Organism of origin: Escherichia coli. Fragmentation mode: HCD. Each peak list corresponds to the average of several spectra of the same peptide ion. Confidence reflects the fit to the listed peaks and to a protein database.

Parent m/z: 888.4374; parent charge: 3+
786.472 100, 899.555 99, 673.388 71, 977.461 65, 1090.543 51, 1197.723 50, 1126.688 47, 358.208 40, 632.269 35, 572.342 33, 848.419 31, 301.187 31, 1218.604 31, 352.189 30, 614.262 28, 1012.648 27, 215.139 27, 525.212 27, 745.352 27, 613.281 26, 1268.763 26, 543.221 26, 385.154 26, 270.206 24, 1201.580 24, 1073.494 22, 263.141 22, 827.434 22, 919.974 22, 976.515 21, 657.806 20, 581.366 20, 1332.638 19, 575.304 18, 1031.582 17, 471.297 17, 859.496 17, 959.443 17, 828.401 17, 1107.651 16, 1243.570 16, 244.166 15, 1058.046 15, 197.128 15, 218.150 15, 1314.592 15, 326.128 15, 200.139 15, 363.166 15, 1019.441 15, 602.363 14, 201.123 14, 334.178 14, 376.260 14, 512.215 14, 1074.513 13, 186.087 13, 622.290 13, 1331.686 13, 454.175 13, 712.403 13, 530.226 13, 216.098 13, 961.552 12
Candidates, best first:
1. TPGLLVMDMDSTAIQIEC(+57.02)IDEIAK	high
Mods: carbamidomethylation on C18; Chemical formula: C113H191N27O40S3; Theoretical neutral mass: 2662.2904 Da; Share of listed intensity explained: 25%; Cleavages seen: 11 of 23; Protein match: Phosphoserine phosphatase (serB, P0AGB0); Position in protein: 109-132; Organism: Escherichia coli; Residues the ladder does not order: T1-V6, M9-D10, S11-A13, C18-I19, D20-I22, A23-K24
Fragment annotation:
y(2): 218.150
y(5): 575.304
y(7): 848.419
y(8): 977.461
y(9): 1090.543
y(10): 1218.604
y(11): 1331.686
b(6): 581.366
b(7): 712.403
b(8): 827.434
b(10): 1073.494
y(2)-H2O: 200.139
y(2)-NH3: 201.123
y(8)-H2O: 959.443
y(10)-NH3: 1201.580
b(12)-H2O: 1243.570
b(10) 13C: 1074.513